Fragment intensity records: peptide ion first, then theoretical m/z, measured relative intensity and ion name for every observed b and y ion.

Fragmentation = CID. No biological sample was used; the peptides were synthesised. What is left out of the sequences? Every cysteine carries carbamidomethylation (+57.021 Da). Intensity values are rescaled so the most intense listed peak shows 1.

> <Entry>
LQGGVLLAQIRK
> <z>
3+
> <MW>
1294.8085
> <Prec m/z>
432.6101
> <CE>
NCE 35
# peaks
mz:147.113 ab:0.01 y1; mz:152.111 ab:0.01 y2++; mz:242.150 ab:0.08 b2; mz:299.171 ab:0.01 b3;
mz:303.214 ab:0.01 y2; mz:308.200 ab:0.01 y5++; mz:356.193 ab:0.01 b4; mz:364.742 ab:0.01 y6++;
mz:416.298 ab:0.02 y3; mz:421.285 ab:0.11 y7++; mz:455.261 ab:0.01 b5; mz:470.819 ab:0.01 y8++;
mz:499.329 ab:0.02 y9++; mz:527.840 ab:1.00 y10++; mz:544.357 ab:0.01 y4; mz:568.345 ab:0.01 b6;
mz:575.359 ab:0.01 b11++; mz:591.870 ab:0.10 y11++; mz:615.394 ab:0.01 y5; mz:681.429 ab:0.01 b7;
mz:728.478 ab:0.01 y6; mz:752.466 ab:0.01 b8; mz:841.562 ab:0.01 y7; mz:940.630 ab:0.01 y8;
mz:1054.673 ab:0.01 y10

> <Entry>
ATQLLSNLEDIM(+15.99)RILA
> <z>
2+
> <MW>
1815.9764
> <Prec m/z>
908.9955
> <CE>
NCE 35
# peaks
mz:301.151 ab:0.01 b3; mz:316.223 ab:0.01 y3; mz:414.235 ab:0.03 b4; mz:472.324 ab:0.03 y4;
mz:527.319 ab:0.07 b5; mz:545.302 ab:0.01 y9++; mz:602.324 ab:0.01 y10++; mz:614.351 ab:0.05 b6;
mz:619.360 ab:0.06 y5; mz:702.382 ab:0.02 y12++; mz:728.394 ab:0.03 b7; mz:732.444 ab:0.05 y6;
mz:751.388 ab:0.25 b13++; mz:758.924 ab:0.05 y13++; mz:807.930 ab:0.78 b14++; mz:822.953 ab:0.06 y14++;
mz:841.478 ab:0.14 b8; mz:847.471 ab:0.15 y7; mz:864.472 ab:1.00 b15++; mz:873.477 ab:0.05 y15++;
mz:970.520 ab:0.04 b9; mz:976.513 ab:0.11 y8; mz:1085.547 ab:0.04 b10; mz:1089.597 ab:0.08 y9;
mz:1198.631 ab:0.05 b11; mz:1203.640 ab:0.16 y10; mz:1290.672 ab:0.18 y11; mz:1345.667 ab:0.03 b12;
mz:1403.756 ab:0.05 y12; mz:1501.768 ab:0.01 b13; mz:1516.840 ab:0.01 y13; mz:1614.852 ab:0.01 b14;
mz:1644.899 ab:0.01 y14; mz:1727.936 ab:0.01 b15

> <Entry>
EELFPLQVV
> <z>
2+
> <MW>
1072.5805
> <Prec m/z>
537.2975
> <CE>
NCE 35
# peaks
mz:217.155 ab:0.08 y2; mz:259.092 ab:0.02 b2; mz:345.213 ab:0.04 y3; mz:372.177 ab:0.03 b3;
mz:458.297 ab:0.06 y4; mz:519.245 ab:1.00 b4; mz:555.350 ab:0.60 y5; mz:616.298 ab:0.01 b5;
mz:702.419 ab:0.04 y6; mz:729.382 ab:0.04 b6; mz:815.503 ab:0.01 y7; mz:857.440 ab:0.30 b7;
mz:956.509 ab:0.20 b8

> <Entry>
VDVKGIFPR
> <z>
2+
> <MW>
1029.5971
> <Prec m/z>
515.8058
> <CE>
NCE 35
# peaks
mz:175.119 ab:0.01 y1; mz:215.103 ab:0.02 b2; mz:250.147 ab:0.01 b5++; mz:272.172 ab:0.03 y2;
mz:295.176 ab:0.01 y5++; mz:314.171 ab:0.03 b3; mz:359.224 ab:0.17 y6++; mz:380.224 ab:0.01 b7++;
mz:408.758 ab:1.00 y7++; mz:419.240 ab:0.11 y3; mz:442.266 ab:0.02 b4; mz:466.272 ab:0.10 y8++;
mz:499.287 ab:0.03 b5; mz:532.324 ab:0.06 y4; mz:589.346 ab:0.74 y5; mz:612.372 ab:0.04 b6;
mz:717.441 ab:0.13 y6; mz:759.440 ab:0.03 b7; mz:816.509 ab:0.03 y7; mz:856.493 ab:0.01 b8;
mz:931.536 ab:0.01 y8

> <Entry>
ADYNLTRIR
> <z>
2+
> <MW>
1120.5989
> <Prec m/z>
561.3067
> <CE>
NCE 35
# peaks
mz:175.119 ab:0.02 y1; mz:187.071 ab:0.01 b2; mz:273.180 ab:0.01 y4++; mz:288.203 ab:0.01 y2;
mz:329.722 ab:0.01 y5++; mz:350.135 ab:0.01 b3; mz:386.743 ab:0.01 y6++; mz:417.709 ab:0.01 b7++;
mz:444.304 ab:0.01 y3; mz:464.178 ab:0.01 b4; mz:468.275 ab:1.00 y7++; mz:474.251 ab:0.01 b8++;
mz:525.788 ab:0.01 y8++; mz:545.352 ab:0.01 y4; mz:577.262 ab:0.01 b5; mz:658.436 ab:0.01 y5;
mz:678.309 ab:0.01 b6; mz:772.479 ab:0.01 y6; mz:834.410 ab:0.02 b7; mz:935.542 ab:0.01 y7;
mz:947.495 ab:0.04 b8

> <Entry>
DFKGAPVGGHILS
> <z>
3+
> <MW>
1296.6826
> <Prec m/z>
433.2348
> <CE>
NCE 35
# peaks
mz:196.102 ab:0.01 b3++; mz:219.134 ab:0.02 y2; mz:235.142 ab:0.02 y4++; mz:260.132 ab:0.01 b5++;
mz:263.103 ab:0.02 b2; mz:292.164 ab:0.08 y6++; mz:308.658 ab:1.00 b6++; mz:332.218 ab:0.01 y3;
mz:341.698 ab:0.23 y7++; mz:358.192 ab:0.24 b7++; mz:386.703 ab:0.11 b8++; mz:390.224 ab:0.08 y8++;
mz:391.198 ab:0.04 b3; mz:415.214 ab:0.11 b9++; mz:448.219 ab:0.01 b4; mz:454.253 ab:0.01 y10++;
mz:469.277 ab:0.01 y4; mz:483.743 ab:0.02 b10++; mz:518.301 ab:0.18 y11++; mz:519.256 ab:0.13 b5;
mz:526.298 ab:0.05 y5; mz:540.285 ab:0.14 b11++; mz:583.320 ab:0.47 y6; mz:596.827 ab:0.70 b12++;
mz:616.309 ab:0.25 b6; mz:682.388 ab:0.21 y7; mz:715.377 ab:0.04 b7; mz:772.399 ab:0.01 b8;
mz:779.441 ab:0.01 y8; mz:907.500 ab:0.01 y10

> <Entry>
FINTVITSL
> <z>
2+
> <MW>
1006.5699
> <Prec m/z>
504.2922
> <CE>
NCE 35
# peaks
mz:219.134 ab:0.05 y2; mz:261.160 ab:0.02 b2; mz:320.182 ab:0.48 y3; mz:375.203 ab:0.04 b3;
mz:433.266 ab:0.25 y4; mz:476.250 ab:0.72 b4; mz:532.334 ab:0.03 y5; mz:575.319 ab:0.22 b5;
mz:633.382 ab:0.04 y6; mz:688.403 ab:1.00 b6; mz:747.425 ab:0.04 y7; mz:789.451 ab:0.07 b7;
mz:860.509 ab:0.01 y8; mz:876.483 ab:0.17 b8

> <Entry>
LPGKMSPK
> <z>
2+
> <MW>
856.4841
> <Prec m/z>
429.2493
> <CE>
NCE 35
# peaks
mz:147.113 ab:0.01 y1; mz:211.144 ab:0.05 b2; mz:244.166 ab:0.02 y2; mz:264.154 ab:0.01 b5++;
mz:268.166 ab:0.01 b3; mz:295.670 ab:0.01 y5++; mz:307.670 ab:0.01 b6++; mz:324.181 ab:0.07 y6++;
mz:331.198 ab:0.02 y3; mz:356.197 ab:0.01 b7++; mz:372.707 ab:1.00 y7++; mz:396.261 ab:0.03 b4;
mz:462.238 ab:0.05 y4; mz:527.301 ab:0.01 b5; mz:590.333 ab:0.01 y5; mz:614.333 ab:0.03 b6;
mz:647.354 ab:0.25 y6; mz:711.386 ab:0.02 b7; mz:744.407 ab:0.16 y7

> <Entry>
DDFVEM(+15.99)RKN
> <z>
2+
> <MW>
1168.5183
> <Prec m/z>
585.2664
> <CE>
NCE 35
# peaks
mz:231.061 ab:0.07 b2; mz:261.156 ab:0.03 y2; mz:282.650 ab:0.01 y4++; mz:347.171 ab:0.04 y5++;
mz:378.130 ab:0.46 b3; mz:396.705 ab:0.11 y6++; mz:417.257 ab:0.09 y3; mz:455.192 ab:0.07 b7++;
mz:470.239 ab:1.00 y7++; mz:477.198 ab:0.18 b4; mz:519.240 ab:0.78 b8++; mz:527.753 ab:0.68 y8++;
mz:564.292 ab:0.42 y4; mz:606.241 ab:0.11 b5; mz:693.335 ab:0.52 y5; mz:753.276 ab:0.05 b6;
mz:792.403 ab:0.22 y6; mz:909.377 ab:0.06 b7; mz:939.472 ab:0.04 y7; mz:1037.472 ab:0.09 b8;
mz:1054.499 ab:0.01 y8

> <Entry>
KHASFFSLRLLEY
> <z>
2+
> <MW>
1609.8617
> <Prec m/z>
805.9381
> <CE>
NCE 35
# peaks
mz:266.161 ab:0.02 b2; mz:311.124 ab:0.02 y2; mz:337.198 ab:0.02 b3; mz:424.208 ab:0.02 y3;
mz:424.230 ab:0.02 b4; mz:447.258 ab:0.01 y7++; mz:459.745 ab:0.01 b8++; mz:537.292 ab:0.05 y4;
mz:571.299 ab:0.03 b5; mz:594.327 ab:0.01 y9++; mz:594.338 ab:0.01 b10++; mz:650.880 ab:0.31 b11++;
mz:673.361 ab:0.01 y11++; mz:693.393 ab:0.06 y5; mz:715.401 ab:0.58 b12++; mz:718.367 ab:0.04 b6;
mz:741.891 ab:1.00 y12++; mz:893.509 ab:0.10 y7; mz:918.483 ab:0.03 b8; mz:1040.578 ab:0.13 y8;
mz:1074.584 ab:0.04 b9; mz:1187.646 ab:0.08 y9; mz:1187.668 ab:0.08 b10; mz:1274.678 ab:0.22 y10;
mz:1300.752 ab:0.04 b11; mz:1345.715 ab:0.28 y11; mz:1429.795 ab:0.01 b12; mz:1482.774 ab:0.05 y12